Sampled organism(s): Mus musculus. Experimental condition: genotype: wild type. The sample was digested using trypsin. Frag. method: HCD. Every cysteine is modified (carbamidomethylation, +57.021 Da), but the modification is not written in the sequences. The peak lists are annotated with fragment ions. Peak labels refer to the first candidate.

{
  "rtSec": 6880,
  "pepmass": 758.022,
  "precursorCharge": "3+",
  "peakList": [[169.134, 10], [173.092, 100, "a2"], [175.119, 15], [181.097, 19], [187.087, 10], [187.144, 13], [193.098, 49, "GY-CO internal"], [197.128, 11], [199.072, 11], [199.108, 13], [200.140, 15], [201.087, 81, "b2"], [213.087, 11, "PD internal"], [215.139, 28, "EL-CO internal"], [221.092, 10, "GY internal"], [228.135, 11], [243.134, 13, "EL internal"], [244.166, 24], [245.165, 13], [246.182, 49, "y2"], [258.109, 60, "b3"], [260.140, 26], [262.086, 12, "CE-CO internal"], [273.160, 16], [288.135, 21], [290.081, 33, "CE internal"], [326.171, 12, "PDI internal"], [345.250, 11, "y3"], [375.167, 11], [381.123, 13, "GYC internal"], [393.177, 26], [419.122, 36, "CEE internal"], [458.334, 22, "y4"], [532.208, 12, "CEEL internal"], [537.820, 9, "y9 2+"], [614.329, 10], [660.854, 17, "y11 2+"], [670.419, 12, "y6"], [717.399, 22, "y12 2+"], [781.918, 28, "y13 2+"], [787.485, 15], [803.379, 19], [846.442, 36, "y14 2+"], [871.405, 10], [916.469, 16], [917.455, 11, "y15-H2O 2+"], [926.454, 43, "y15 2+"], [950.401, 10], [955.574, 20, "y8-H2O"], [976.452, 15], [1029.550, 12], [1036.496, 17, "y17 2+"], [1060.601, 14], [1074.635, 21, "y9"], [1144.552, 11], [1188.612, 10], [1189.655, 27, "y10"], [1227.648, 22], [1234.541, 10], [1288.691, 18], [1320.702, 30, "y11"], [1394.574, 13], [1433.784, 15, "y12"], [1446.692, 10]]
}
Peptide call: AEGYCEELMDTFRPDIVVK (90%)
PTMs: only the fixed ones
Theoretical neutral mass: 2271.0552 Da
Intensity explained: 64%
Backbone bonds with an ion: 13 of 18
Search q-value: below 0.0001
Precursor neutral mass: 2271.044 Da